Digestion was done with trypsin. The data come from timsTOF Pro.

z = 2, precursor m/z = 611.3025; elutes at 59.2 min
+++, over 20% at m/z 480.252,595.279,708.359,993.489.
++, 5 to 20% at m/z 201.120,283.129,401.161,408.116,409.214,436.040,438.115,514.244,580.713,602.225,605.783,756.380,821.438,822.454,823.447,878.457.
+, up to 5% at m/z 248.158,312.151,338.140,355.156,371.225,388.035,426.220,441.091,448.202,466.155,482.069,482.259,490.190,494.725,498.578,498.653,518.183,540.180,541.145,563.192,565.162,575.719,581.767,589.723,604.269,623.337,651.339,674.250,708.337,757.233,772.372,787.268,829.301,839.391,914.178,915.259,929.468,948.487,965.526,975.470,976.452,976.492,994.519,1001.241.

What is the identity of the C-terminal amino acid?
R, arginine.

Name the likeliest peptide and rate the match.
DIN[Deamidated]GLIDAFSR (0.99)

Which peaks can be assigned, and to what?
201.120	a2
401.161	b4
409.214	y3
480.252	y4
514.244	b5
595.279	y5
708.359	y6
821.438	y7
878.457	y8
975.470	y9-H2O
976.452	y9-NH3
993.489	y9

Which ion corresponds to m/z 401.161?
That's b4 at m/z 401.161, in other words the first 4 residues (DING), charge 1+.

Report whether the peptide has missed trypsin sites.
No missed sites.

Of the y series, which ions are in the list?
y3, y4, y5, y6, y7, y8 and y9.